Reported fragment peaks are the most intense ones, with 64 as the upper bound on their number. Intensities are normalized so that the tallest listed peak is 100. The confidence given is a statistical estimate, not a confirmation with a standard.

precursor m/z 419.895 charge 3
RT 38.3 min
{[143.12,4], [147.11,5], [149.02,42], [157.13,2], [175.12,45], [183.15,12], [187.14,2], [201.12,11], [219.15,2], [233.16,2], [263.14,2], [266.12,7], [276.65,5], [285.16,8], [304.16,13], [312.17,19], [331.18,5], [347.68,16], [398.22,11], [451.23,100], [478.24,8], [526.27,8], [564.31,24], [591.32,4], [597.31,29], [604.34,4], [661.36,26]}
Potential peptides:
1) FLHQAPIFER	99%
Chemical formula: C60H88N16O14 | Theoretical neutral mass: 1256.6666 Da | Precursor neutral mass: 1256.663 Da | Stretches of unproven order: F1-H3
Marked peaks:
- 451.23: y3
- 175.12: y1
- 597.31: b5
- 661.36: y5
- 564.31: y4
- 347.68: b6++
- 304.16: y2
- 398.22: b3
- 526.27: b4
- 266.12: internal HQ
- 331.18: y5++
- 233.16: a2

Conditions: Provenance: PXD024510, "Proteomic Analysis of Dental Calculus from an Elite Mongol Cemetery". Conditions of this sample: organism: Homo sapiens; material: dental calculus (archaeological); extract: SP3 protein extraction, trypsin digest. The digest was prepared with trypsin. Spectra were acquired on Q Exactive.